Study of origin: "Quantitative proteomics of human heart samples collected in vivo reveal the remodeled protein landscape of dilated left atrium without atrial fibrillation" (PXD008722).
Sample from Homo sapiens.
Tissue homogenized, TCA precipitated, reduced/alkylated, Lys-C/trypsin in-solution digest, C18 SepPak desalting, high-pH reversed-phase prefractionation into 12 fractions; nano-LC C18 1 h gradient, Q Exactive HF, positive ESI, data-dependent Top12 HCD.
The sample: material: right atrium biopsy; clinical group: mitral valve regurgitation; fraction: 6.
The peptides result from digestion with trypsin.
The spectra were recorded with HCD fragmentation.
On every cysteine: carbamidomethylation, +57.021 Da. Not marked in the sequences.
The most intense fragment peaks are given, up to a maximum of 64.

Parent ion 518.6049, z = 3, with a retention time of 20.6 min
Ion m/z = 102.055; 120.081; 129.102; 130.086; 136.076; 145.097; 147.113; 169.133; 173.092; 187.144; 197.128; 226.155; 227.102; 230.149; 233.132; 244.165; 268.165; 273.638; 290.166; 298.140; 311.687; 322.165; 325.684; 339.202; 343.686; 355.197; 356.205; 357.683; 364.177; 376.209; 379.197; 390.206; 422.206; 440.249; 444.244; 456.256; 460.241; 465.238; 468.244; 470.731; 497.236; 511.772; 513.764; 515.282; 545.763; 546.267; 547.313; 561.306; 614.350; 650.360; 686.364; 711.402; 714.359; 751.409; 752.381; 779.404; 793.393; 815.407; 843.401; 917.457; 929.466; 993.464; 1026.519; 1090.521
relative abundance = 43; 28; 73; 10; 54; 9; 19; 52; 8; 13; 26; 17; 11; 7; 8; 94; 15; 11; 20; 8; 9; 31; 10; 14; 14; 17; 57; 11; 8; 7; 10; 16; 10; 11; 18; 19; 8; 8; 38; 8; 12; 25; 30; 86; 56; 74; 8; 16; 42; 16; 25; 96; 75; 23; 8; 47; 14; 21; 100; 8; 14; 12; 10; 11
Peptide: M[+15.9949]LREPAEPVAAEPK
Confidence in the match: secure
Precursor mass error: +0.6 ppm; Matched intensity: 67%; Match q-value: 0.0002; Organism: Homo sapiens; Order not shown by the fragments: M1-E4, A11-E12
Matched peaks:
b7+ 843.40
y7+ 711.40
y2+ 244.17
y5+ 515.28
b6+ 714.36
b4+ 546.27
y1-H2O+ 129.10
y7++ 356.21
b7-CH4SO+ 779.40
immonium E 102.06
y6+ 614.35
internal PVAAE 468.24
b5++ 322.17
b2-CH4SO+ 197.13
a6+ 686.36
a7+ 815.41
y1+ 147.11
y4+ 444.24
y3-H2O+ 355.20
y2-H2O+ 226.16
b6-CH4SO+ 650.36
internal PVA 268.17
internal PVAA 339.20
internal EP 227.10
b6++ 357.68
b4++ 273.64
b7++ 422.21
y1-NH3+ 130.09
a2+ 233.13
internal EPA 298.14
b8++ 470.73